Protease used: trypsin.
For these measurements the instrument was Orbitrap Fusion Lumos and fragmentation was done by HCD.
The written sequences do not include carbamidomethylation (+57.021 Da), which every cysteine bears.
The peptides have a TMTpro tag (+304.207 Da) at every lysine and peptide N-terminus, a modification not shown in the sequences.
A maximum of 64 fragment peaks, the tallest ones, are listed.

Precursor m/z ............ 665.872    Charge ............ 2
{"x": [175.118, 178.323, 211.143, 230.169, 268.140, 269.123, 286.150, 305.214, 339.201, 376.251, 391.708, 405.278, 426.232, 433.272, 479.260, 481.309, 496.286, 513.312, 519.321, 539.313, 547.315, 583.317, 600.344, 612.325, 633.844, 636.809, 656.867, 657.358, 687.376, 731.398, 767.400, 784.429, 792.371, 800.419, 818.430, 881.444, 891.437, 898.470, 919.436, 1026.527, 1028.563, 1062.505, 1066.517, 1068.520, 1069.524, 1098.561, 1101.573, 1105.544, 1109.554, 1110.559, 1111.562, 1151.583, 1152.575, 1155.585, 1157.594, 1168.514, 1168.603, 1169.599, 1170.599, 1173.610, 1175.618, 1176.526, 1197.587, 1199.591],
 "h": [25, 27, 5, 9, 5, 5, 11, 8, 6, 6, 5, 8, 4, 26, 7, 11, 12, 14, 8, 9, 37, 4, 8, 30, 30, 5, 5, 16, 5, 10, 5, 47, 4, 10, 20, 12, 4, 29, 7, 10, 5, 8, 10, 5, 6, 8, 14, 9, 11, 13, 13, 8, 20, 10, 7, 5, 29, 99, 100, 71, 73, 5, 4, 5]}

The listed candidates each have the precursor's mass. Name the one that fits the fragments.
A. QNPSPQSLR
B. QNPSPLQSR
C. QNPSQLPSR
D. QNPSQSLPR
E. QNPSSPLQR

QNPSSPLQR, listed as E. Count of matched b and y ions: 8 for A, 8 for B, 8 for C, 8 for D and 11 for E.

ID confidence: 99%
Peak identities:
175.118  y1+
286.150  y2-NH3+
305.214  tag ion
339.201  int. PLQ
405.278  a1+
426.232  int. SPLQ
433.272  b1+
496.286  y4-NH3+
513.312  y4+
519.321  a2+
547.315  b2+
583.317  y5-NH3+
600.344  y5+
656.867  p-H2O++
657.358  p-NH3++
687.376  y6+
731.398  b4+
767.400  y7-NH3+
784.429  y7+
800.419  b5-H2O+
818.430  b5+
881.444  y8-NH3+
898.470  y8+
1028.563  b7+